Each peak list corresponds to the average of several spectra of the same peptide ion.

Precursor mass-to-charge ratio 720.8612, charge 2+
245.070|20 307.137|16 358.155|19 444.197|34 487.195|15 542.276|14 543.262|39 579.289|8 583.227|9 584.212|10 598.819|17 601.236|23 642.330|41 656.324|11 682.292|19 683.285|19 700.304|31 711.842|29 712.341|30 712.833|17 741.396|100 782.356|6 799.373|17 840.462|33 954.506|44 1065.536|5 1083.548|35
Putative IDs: {"EDIENVVVVHC(cam)K": "99%"}
PTMs: carbamidomethylation on C11; Share of listed intensity explained: 98%; Bond coverage: 10 of 11
Matched peaks: b2 (245.070), y2 (307.137), b3 (358.155), y3 (444.197), b4 (487.195), y9^2+ (542.276), y4 (543.262), b5-H2O (583.227), b5-NH3 (584.212), y10^2+ (598.819), b5 (601.236), y5 (642.330), y11^2+ (656.324), b6-H2O (682.292), b6-NH3 (683.285), b6 (700.304), precursor-H2O^2+ (711.842), precursor-NH3^2+ (712.341), precursor-NH3^2+ 13C (712.833), y6 (741.396), b7 (799.373), y7 (840.462), y8 (954.506), y9-H2O (1065.536), y9 (1083.548)

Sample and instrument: The material is from Zea mays. Method used for fragmentation: CID.